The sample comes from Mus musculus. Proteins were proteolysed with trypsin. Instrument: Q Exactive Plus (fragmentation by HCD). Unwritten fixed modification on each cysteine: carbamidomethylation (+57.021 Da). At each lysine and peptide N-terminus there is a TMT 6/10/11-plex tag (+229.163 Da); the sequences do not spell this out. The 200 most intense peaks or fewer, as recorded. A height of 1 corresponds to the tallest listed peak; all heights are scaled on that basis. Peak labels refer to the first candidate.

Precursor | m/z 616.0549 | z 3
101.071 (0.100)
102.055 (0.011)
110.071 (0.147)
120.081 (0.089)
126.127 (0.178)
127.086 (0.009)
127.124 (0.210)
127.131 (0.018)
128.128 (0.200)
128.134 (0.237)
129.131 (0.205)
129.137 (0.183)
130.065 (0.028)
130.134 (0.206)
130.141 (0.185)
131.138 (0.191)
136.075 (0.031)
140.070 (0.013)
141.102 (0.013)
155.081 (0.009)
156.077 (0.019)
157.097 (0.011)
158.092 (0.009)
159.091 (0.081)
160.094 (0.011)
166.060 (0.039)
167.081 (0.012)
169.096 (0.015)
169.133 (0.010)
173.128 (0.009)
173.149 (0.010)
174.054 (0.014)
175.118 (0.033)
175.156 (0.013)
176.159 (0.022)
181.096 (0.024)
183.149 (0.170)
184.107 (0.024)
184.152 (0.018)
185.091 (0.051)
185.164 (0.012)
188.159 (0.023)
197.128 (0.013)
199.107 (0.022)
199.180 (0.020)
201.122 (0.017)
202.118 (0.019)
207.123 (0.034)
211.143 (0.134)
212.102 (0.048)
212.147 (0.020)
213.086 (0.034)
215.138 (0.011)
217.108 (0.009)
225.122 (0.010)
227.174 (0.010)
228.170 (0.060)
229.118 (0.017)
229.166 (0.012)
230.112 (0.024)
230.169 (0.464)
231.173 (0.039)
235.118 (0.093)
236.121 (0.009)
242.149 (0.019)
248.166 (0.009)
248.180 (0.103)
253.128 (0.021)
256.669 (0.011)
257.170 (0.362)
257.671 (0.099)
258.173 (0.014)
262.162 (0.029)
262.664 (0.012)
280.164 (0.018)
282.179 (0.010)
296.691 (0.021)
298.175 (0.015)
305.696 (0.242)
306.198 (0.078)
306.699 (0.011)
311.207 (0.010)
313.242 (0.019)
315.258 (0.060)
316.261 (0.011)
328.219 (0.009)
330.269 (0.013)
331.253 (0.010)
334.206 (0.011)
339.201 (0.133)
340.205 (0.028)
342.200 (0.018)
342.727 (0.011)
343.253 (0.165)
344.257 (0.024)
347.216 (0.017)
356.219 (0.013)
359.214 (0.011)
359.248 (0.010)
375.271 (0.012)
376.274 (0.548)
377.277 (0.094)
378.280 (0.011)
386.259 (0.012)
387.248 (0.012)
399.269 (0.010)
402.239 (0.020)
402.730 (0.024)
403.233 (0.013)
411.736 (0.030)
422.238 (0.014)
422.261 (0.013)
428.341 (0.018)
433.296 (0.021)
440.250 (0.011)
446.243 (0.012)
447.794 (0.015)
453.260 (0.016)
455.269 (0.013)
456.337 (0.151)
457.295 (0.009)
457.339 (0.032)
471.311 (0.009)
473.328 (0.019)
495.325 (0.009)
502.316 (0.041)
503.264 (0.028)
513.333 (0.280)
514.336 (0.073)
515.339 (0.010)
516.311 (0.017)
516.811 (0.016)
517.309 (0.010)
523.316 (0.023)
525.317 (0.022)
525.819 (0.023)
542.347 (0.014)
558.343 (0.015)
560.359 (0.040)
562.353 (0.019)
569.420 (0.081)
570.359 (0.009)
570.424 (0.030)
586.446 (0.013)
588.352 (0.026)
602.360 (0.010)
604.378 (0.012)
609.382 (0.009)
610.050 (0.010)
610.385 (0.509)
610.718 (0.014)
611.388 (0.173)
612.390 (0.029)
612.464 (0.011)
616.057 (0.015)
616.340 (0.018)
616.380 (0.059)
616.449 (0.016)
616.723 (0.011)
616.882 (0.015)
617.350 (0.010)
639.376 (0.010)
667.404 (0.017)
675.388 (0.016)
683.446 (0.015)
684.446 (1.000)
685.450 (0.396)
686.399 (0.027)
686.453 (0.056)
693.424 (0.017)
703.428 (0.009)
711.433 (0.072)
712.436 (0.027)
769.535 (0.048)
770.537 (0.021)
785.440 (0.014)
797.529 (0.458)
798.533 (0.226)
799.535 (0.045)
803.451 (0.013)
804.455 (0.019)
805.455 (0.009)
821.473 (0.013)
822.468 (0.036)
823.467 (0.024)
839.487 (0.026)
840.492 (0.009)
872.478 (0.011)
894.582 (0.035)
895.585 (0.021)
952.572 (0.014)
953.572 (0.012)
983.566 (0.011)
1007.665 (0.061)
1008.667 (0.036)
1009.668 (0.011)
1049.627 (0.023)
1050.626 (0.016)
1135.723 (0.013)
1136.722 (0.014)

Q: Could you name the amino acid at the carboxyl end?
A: Lysine [K].

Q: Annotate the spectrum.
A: 376.274 [y1+ +K] | 513.333 [y2+ +H] | 257.170 [y2++] | 610.385 [y3+ +P] | 305.696 [y3++] | 711.433 [y4+ +T] | 356.219 [y4++] | 839.487 [y5+ +Q] | 952.572 [y6+ +L] | 1049.627 [y7+ +P] | 525.317 [y7++] | 639.376 [y9++ +DI] | 343.253 [b1+ +L] | 456.337 [b2+ +L] | 569.420 [b3+ +L] | 684.446 [b4+ +D] | 797.529 [b5+ +I] | 894.582 [b6+ +P] | 1007.665 [b7+ +L] | 1135.723 [b8+ +Q] | 359.248 [y1-NH3+] | 495.325 [y2-H2O+] | 693.424 [y4-H2O+] | 347.216 [y4-H2O++] | 821.473 [y5-H2O+] | 822.468 [y5-NH3+] | 411.736 [y5-NH3++] | 516.311 [y7-H2O++] | 315.258 [a1+] | 428.341 [a2+] | 769.535 [a5+] | 610.050 [prec-H2O+++] | 616.057 [prec+++] | 181.096 [internal TP-H2O] | 183.149 [internal IP-CO] | 199.107 [internal TP] | 199.180 [internal LL-CO] | 201.122 [internal LD-CO] | 202.118 [internal QT-CO] | 207.123 [internal PH-CO] | 211.143 [internal IP] | 212.102 [internal QT-H2O] | 227.174 [internal LL] | 229.118 [internal LD] | 230.112 [internal QT] | 235.118 [internal PH] | 242.149 [internal LQ] | 339.201 [internal PLQ] | 342.200 [internal LLD] | 440.250 [internal PLQT] | 101.071 [imm. Q] | 110.071 [imm. H] | 230.169 [intact tag] | 126.127 [tag reporter] | 127.124 [tag reporter] | 127.131 [tag reporter] | 128.128 [tag reporter] | 128.134 [tag reporter] | 129.131 [tag reporter] | 129.137 [tag reporter] | 130.134 [tag reporter] | 130.141 [tag reporter] | 131.138 [tag reporter] | 184.152 [internal IP-CO iso1] | 212.147 [internal IP iso1] | 231.173 [intact tag iso1] | 236.121 [internal PH iso1] | 257.671 [y2++ iso1] | 258.173 [y2++ iso2] | 306.198 [y3++ iso1] | 306.699 [y3++ iso2] | 316.261 [a1+ iso1] | 340.205 [internal PLQ iso1] | 344.257 [b1+ iso1] | 377.277 [y1+ iso1] | 378.280 [y1+ iso2] | 457.339 [b2+ iso1] | 514.336 [y2+ iso1] | 515.339 [y2+ iso2] | 516.811 [y7-H2O++ iso1] | 517.309 [y7-H2O++ iso2] | 525.819 [y7++ iso1] | 570.424 [b3+ iso1] | 611.388 [y3+ iso1] | 612.390 [y3+ iso2] | 685.450 [b4+ iso1] | 686.453 [b4+ iso2] | 712.436 [y4+ iso1] | 770.537 [a5+ iso1] | 798.533 [b5+ iso1] | 799.535 [b5+ iso2] | 823.467 [y5-NH3+ iso1] | 840.492 [y5+ iso1] | 895.585 [b6+ iso1] | 953.572 [y6+ iso1] | 1008.667 [b7+ iso1] | 1009.668 [b7+ iso2] | 1050.626 [y7+ iso1] | 1136.722 [b8+ iso1]

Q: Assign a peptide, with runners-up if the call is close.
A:
- LLLDIPLQTPHK | 99%